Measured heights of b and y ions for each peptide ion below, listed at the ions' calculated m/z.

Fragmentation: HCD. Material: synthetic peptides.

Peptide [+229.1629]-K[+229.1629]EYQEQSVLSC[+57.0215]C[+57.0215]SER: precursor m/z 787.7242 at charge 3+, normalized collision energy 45
<peaks>
175.119 [100] = y1
294.218 [19] = b1(2+)
304.162 [12] = y2
358.739 [85] = b2(2+)
391.194 [17] = y3
440.271 [46] = b3(2+)
504.300 [59] = b4(2+)
551.224 [19] = y4
568.821 [72] = b5(2+)
587.428 [21] = b1
632.851 [60] = b6(2+)
676.367 [47] = b7(2+)
711.255 [17] = y5
716.471 [24] = b2
725.901 [7] = b8(2+)
798.287 [48] = y6
879.534 [15] = b3
911.371 [41] = y7
1007.593 [14] = b4
1010.439 [20] = y8
1097.471 [28] = y9
1136.635 [14] = b5
1225.530 [13] = y10
1264.694 [6] = b6
1351.726 [3] = b7
1354.573 [8] = y11
1482.631 [4] = y12
1645.694 [3] = y13
1774.737 [2] = y14
</peaks>

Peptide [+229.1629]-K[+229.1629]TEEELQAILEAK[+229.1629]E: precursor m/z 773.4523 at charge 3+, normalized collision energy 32
<peaks>
409.263 [4] = b3(2+)
473.784 [5] = b4(2+)
505.318 [11] = y2
538.305 [26] = b5(2+)
576.355 [25] = y3
587.428 [1] = b1
594.847 [24] = b6(2+)
658.877 [76] = b7(2+)
694.395 [100] = b8(2+)
705.398 [33] = y4
750.937 [38] = b9(2+)
807.479 [12] = b10(2+)
818.482 [39] = y5
872.001 [7] = b11(2+)
907.519 [2] = b12(2+)
931.566 [14] = y6
946.561 [1] = b4
1002.603 [13] = y7
1075.604 [4] = b5
1130.662 [4] = y8
1188.688 [4] = b6
1243.746 [1] = y9
1316.746 [2] = b7
1387.783 [2] = b8
</peaks>

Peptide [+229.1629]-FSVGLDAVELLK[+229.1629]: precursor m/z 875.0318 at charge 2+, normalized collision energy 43
<peaks>
376.276 [97] = y1
377.239 [78] = b1
464.271 [100] = b2
489.360 [48] = y2
563.339 [38] = b3
602.444 [36] = y3
620.361 [49] = b4
731.486 [25] = y4
733.445 [16] = b5
848.472 [90] = b6
901.592 [19] = y6
919.509 [43] = b7
1016.619 [9] = y7
1018.577 [20] = b8
1129.703 [2] = y8
1147.620 [25] = b9
1186.724 [8] = y9
1260.704 [8] = b10
1285.793 [2] = y10
1372.825 [4] = y11
1373.788 [4] = b11
</peaks>

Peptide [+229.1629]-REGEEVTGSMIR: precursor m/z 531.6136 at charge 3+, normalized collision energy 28
<peaks>
175.119 [81] = y1
258.161 [12] = b2(2+)
286.671 [8] = b3(2+)
288.203 [9] = y2
332.676 [11] = y6(2+)
351.193 [33] = b4(2+)
415.714 [90] = b5(2+)
465.248 [26] = b6(2+)
506.276 [15] = y4
515.314 [62] = b2
544.283 [8] = b8(2+)
563.297 [50] = y5
587.799 [53] = b9(2+)
653.319 [100] = b10(2+)
664.345 [67] = y6
709.861 [57] = b11(2+)
763.413 [35] = y7
830.421 [7] = b5
892.456 [15] = y8
</peaks>

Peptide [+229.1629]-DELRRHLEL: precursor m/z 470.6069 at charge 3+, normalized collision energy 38
<peaks>
132.102 [23] = y1
261.145 [12] = y2
345.197 [88] = b1
372.216 [8] = b4(2+)
412.248 [77] = y6(2+)
450.267 [19] = b5(2+)
468.791 [62] = y7(2+)
474.240 [100] = b2
511.287 [54] = y4
518.796 [4] = b6(2+)
533.312 [23] = y8(2+)
587.324 [8] = b3
667.389 [8] = y5
</peaks>

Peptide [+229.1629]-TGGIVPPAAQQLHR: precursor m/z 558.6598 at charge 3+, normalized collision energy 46
<peaks>
175.119 [21] = y1
312.178 [7] = y2
331.218 [7] = b1
388.239 [10] = b2
412.230 [1] = y7(2+)
425.262 [5] = y3
445.261 [100] = b3
460.757 [4] = y8(2+)
509.283 [1] = y9(2+)
553.320 [7] = y4
558.345 [80] = b4
657.413 [21] = b5
681.379 [6] = y5
752.416 [13] = y6
823.453 [16] = y7
920.506 [25] = y8
1017.559 [7] = y9
</peaks>

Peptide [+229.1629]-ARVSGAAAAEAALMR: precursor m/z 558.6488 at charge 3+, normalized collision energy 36
<peaks>
175.119 [96] = y1
229.158 [7] = b2(2+)
301.207 [7] = b1
306.159 [9] = y2
350.719 [4] = b5(2+)
386.237 [15] = b6(2+)
419.243 [11] = y3
421.756 [28] = b7(2+)
457.274 [39] = b8(2+)
490.281 [23] = y4
492.793 [23] = b9(2+)
557.314 [100] = b10(2+)
561.318 [51] = y5
592.833 [89] = b11(2+)
628.351 [58] = b12(2+)
684.893 [11] = b13(2+)
690.360 [35] = y6
750.414 [7] = b14(2+)
761.397 [44] = y7
771.467 [8] = b6
832.435 [22] = y8
842.505 [11] = b7
903.472 [14] = y9
1031.530 [6] = y11
</peaks>

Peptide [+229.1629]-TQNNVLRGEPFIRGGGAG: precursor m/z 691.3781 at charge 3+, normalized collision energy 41
<peaks>
147.076 [14] = y2
204.098 [4] = y3
261.119 [2] = y4
331.218 [22] = b1
416.227 [7] = y9(2+)
459.276 [27] = b2
474.242 [13] = y6
528.312 [15] = b7(2+)
556.822 [4] = b8(2+)
573.319 [36] = b3
587.326 [15] = y7
621.344 [63] = b9(2+)
643.852 [4] = y13(2+)
669.870 [20] = b10(2+)
687.362 [72] = b4
693.386 [4] = y14(2+)
734.394 [14] = y8
743.404 [54] = b11(2+)
750.408 [7] = y15(2+)
786.431 [40] = b5
799.946 [19] = b12(2+)
807.429 [8] = y16(2+)
831.447 [100] = y9
871.458 [12] = y17(2+)
899.515 [14] = b6
960.490 [14] = y10
1017.511 [42] = y11
1241.680 [2] = b9
1485.801 [3] = b11
</peaks>